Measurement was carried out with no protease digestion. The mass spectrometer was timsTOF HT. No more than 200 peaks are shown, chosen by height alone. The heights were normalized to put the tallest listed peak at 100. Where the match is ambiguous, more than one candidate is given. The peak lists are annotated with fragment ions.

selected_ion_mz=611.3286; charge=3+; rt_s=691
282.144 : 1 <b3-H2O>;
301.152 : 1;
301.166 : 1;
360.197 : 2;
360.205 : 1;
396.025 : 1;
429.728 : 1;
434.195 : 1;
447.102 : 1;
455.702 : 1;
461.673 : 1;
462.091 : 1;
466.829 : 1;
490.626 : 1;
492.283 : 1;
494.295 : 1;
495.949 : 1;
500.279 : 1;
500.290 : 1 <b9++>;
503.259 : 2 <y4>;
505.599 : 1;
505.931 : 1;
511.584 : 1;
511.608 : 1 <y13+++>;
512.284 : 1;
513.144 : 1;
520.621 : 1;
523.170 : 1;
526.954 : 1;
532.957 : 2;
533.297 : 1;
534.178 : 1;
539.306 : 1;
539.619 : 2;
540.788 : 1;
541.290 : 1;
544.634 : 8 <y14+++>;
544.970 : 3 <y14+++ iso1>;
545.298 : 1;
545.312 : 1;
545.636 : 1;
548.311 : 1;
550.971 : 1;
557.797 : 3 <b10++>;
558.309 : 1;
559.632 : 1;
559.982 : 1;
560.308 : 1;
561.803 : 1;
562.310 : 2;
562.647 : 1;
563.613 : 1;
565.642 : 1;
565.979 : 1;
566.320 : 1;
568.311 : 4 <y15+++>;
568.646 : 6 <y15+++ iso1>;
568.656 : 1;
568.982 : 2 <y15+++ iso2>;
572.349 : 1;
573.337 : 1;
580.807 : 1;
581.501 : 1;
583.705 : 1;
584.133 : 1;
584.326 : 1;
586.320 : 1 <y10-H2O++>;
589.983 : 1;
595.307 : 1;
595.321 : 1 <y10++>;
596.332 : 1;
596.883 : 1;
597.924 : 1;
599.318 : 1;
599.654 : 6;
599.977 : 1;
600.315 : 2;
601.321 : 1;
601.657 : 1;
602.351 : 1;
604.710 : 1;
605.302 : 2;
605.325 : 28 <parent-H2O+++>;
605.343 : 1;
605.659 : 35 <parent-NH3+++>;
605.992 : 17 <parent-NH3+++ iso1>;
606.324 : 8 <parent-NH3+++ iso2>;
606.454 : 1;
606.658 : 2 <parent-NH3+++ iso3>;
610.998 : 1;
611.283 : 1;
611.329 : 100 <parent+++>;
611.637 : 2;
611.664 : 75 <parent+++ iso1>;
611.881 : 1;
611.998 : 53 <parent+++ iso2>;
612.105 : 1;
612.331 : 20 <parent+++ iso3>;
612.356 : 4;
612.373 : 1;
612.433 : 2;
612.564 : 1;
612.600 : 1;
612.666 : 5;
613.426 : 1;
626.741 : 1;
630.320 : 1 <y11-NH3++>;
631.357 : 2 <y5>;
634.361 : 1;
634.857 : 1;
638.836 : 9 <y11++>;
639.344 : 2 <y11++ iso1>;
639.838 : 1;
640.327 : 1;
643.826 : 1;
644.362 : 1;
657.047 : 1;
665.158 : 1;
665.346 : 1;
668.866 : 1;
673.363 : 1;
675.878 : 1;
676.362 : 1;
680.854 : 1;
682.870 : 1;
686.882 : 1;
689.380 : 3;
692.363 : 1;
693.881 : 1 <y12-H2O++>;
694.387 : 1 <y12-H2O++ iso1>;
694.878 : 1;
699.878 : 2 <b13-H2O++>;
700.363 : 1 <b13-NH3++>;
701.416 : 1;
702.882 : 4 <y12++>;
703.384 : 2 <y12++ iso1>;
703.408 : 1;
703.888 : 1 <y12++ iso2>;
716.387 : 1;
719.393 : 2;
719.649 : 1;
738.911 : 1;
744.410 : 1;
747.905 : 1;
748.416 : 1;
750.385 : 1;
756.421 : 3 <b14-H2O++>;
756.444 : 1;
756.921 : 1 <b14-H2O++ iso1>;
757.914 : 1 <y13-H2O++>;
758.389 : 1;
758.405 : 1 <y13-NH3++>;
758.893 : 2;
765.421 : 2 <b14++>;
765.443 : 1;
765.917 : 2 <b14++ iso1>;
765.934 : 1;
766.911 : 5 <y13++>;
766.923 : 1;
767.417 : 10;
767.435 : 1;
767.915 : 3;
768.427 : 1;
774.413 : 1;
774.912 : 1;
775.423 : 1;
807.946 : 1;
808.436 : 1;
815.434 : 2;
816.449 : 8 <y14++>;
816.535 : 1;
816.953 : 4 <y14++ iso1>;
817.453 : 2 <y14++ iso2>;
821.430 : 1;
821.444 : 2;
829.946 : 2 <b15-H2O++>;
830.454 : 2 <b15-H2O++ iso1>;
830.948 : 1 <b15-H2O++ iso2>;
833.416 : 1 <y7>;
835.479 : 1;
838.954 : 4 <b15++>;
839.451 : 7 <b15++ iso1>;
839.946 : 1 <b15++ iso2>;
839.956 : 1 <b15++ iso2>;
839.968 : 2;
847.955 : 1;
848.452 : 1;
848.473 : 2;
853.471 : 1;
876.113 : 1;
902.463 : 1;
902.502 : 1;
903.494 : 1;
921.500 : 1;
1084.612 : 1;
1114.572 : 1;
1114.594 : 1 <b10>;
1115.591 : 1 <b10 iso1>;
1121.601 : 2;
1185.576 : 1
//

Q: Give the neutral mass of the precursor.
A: Applying (m/z − 1.00728) × 3 yields 1830.964 Da.

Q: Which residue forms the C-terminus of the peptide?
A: H (histidine).

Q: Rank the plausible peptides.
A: EAVQKSRTVDSKSLFH
Confidence: almost certain